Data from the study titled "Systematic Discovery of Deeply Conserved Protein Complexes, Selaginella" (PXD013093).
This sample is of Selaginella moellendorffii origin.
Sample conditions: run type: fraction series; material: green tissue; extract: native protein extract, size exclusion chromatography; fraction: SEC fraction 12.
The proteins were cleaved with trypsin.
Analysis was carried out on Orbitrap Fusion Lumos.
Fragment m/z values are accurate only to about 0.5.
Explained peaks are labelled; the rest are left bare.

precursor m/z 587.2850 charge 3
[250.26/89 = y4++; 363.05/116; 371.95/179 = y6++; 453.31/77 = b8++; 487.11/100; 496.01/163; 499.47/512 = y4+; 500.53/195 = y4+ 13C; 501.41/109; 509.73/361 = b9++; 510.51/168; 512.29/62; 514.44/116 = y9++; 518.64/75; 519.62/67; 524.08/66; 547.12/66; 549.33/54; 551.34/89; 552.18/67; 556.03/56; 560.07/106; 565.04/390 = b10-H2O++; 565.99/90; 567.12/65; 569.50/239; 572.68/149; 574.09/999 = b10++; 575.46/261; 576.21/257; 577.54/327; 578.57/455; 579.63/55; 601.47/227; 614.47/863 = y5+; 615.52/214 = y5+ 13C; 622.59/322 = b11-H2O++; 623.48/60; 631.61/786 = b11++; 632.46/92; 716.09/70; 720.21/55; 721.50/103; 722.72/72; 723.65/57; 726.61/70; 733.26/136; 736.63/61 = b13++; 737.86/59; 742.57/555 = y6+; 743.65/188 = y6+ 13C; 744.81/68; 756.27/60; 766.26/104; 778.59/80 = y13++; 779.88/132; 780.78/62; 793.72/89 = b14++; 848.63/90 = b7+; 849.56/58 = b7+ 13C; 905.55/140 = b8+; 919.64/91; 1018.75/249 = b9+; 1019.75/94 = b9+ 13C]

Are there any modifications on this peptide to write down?
No.

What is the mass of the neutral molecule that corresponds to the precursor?
The value is 1758.833 Da, the product of (m/z − 1.00728) and 3.

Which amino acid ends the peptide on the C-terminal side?
R, arginine.

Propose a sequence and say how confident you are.
FGHYEVDGLQDPLNR
Estimated confidence: secure, 99%